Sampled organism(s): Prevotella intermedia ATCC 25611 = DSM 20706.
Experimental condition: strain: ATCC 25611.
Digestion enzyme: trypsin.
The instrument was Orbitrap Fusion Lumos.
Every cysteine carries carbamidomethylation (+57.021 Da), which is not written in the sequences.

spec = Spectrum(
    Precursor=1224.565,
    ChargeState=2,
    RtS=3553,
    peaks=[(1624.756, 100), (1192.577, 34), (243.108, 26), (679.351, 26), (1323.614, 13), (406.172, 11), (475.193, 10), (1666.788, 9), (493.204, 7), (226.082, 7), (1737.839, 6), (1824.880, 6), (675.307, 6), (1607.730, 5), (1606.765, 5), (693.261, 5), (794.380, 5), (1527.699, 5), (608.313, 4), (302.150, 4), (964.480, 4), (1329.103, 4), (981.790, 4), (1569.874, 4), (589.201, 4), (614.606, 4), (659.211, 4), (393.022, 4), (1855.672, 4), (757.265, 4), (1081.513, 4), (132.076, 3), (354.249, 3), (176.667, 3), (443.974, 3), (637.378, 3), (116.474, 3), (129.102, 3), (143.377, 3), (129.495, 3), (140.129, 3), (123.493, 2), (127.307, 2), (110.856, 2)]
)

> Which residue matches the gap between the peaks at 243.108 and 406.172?
Taking the difference yields 163.064, in agreement with tyrosine (Y), residue mass 163.063.

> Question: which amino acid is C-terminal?
Residue: arginine (R).

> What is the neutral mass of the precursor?
In daltons, 2447.115, from (m/z − 1.00728) × 2.

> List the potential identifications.
* NQYSMSLPGFMPMIGDAFGQTR	99%

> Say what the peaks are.
226.082  b2-NH3
243.108  b2
302.150  internal PGF
406.172  b3
475.193  b4-H2O
493.204  b4
608.313  y5
679.351  y6
693.261  b6-H2O
794.380  y7
964.480  y9
1192.577  y11
1323.614  y12
1527.699  y14
1607.730  y15-NH3
1624.756  y15
1737.839  y16
1824.880  y17

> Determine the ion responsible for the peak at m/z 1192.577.
m/z 1192.577 is y11: the last 11 residues (PMIGDAFGQTR), charge 1+.

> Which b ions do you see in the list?
b2, b3 and b4.

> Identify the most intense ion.
The m/z 1624.756 peak is y15, meaning the last 15 residues (PGFMPMIGDAFGQTR), charge 1+.